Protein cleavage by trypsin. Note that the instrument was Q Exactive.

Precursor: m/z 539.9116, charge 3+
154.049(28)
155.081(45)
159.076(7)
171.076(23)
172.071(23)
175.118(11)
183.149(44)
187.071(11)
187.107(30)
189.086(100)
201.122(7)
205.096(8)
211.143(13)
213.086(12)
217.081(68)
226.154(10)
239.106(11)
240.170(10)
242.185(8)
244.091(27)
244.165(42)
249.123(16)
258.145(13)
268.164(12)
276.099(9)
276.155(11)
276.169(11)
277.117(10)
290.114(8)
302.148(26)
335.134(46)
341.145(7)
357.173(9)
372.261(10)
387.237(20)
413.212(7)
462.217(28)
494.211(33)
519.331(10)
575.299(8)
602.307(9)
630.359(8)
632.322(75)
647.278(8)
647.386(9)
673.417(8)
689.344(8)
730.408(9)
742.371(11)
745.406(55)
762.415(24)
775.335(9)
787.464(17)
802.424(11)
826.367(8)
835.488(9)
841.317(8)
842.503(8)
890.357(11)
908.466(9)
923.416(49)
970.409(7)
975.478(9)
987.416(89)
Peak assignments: 276.155 [y2] | 413.212 [y3] | 647.278 [y5] | 775.335 [y6] | 890.357 [y7] | 987.416 [y8] | 494.211 [y8++] | 217.081 [b2] | 258.145 [y2-H2O] | 826.367 [y7-CH4SO] | 923.416 [y8-CH4SO] | 189.086 [a2] | 268.164 [internal GPL] | 302.148 [internal FGP] | 341.145 [internal PDQ]
Ranking:
#1 SEFGPLPDQSM(ox)HEK (99%)
PTMs: oxidation on M11
Chemical formula: C69H104N18O25S
Calculated monoisotopic mass: 1616.7141 Da
Share of listed intensity explained: 35%
Bond coverage: 7 of 13
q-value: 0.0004
Measured neutral mass: 1616.713 Da